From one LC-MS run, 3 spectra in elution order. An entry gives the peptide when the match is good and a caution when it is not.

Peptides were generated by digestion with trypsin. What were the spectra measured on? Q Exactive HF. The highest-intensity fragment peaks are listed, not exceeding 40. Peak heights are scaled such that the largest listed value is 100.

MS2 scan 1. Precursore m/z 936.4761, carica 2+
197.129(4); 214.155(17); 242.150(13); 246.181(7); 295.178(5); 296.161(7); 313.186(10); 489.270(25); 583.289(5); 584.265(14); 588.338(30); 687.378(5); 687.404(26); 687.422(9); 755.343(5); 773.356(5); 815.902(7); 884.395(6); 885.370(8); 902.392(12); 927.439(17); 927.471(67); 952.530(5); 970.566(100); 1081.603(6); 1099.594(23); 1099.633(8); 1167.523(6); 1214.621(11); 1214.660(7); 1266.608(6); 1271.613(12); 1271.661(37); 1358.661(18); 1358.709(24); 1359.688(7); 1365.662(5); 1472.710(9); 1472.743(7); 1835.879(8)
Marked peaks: no ion series assigned
Best candidate: no peptide assigned

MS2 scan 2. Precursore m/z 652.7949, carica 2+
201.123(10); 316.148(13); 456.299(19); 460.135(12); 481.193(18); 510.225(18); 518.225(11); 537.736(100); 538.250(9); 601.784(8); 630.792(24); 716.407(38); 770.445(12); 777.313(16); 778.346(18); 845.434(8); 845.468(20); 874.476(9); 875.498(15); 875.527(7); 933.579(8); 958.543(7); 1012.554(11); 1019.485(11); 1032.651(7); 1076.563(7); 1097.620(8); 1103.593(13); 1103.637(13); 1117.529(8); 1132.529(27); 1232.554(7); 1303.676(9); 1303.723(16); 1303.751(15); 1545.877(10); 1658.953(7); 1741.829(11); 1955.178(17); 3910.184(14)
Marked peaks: no ion series assigned
Best candidate: not identified

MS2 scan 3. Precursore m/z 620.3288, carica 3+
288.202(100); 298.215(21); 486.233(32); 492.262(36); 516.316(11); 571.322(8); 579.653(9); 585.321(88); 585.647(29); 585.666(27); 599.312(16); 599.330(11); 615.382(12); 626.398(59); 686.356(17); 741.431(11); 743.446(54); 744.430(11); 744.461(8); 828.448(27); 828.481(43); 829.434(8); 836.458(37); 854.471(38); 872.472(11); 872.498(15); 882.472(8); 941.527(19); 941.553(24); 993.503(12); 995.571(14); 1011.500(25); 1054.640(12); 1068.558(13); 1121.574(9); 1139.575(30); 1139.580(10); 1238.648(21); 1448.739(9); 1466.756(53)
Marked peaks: no ion series assigned
Best candidate: no reliable match